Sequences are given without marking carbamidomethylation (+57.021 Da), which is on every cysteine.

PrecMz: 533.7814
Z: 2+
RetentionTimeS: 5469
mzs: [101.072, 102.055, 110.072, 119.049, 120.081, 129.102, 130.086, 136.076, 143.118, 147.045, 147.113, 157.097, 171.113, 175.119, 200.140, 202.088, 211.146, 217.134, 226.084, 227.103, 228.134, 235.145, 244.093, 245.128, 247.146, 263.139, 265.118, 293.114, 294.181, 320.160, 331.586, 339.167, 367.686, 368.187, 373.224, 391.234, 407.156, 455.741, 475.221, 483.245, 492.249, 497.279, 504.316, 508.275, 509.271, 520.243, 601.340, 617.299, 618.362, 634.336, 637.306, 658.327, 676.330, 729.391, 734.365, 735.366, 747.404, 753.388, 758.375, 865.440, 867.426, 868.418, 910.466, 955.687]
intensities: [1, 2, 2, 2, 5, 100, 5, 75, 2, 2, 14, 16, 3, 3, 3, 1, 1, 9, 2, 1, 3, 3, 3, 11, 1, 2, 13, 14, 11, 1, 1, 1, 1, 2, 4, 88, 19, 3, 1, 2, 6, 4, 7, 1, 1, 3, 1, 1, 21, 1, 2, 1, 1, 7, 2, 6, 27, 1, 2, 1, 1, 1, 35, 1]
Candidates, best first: {"GVYENIPFK": "99%"}
Modifications: none; Formula: C51H75N11O14; Calculated monoisotopic mass: 1065.5495 Da; Mass error: -1.2 ppm; Intensity explained: 89%; Backbone bonds with an ion: 7 of 8; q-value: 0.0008
Labelled peaks: 129.102 is a2; 391.234 is y3; 136.076 is immonium Y; 910.466 is y7; 747.404 is y6; 618.362 is y5; 407.156 is internal YEN; 157.097 is b2; 293.114 is internal YE; 147.113 is y1; 265.118 is internal YE-CO; 294.181 is y2; 245.128 is internal PF; 217.134 is internal PF-CO; 729.391 is y6-H2O; 504.316 is y4; 120.081 is immonium F; 130.086 is y1-NH3; 373.224 is y3-H2O; 200.140 is internal NI-CO; 520.243 is internal YENI; 228.134 is internal NI; 455.741 is y7(2+); 235.145 is internal VY-CO; 244.093 is internal EN; 102.055 is immonium E; 263.139 is internal VY; 226.084 is internal EN-H2O; 320.160 is b3; 601.340 is y5-NH3; 676.330 is b6; 211.146 is internal IP

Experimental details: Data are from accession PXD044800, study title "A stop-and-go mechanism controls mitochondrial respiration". Sample origin: Saccharomyces cerevisiae. Sample conditions: material: mitochondria. The proteins underwent trypsin digestion. What were the spectra measured on? Orbitrap Exploris 480.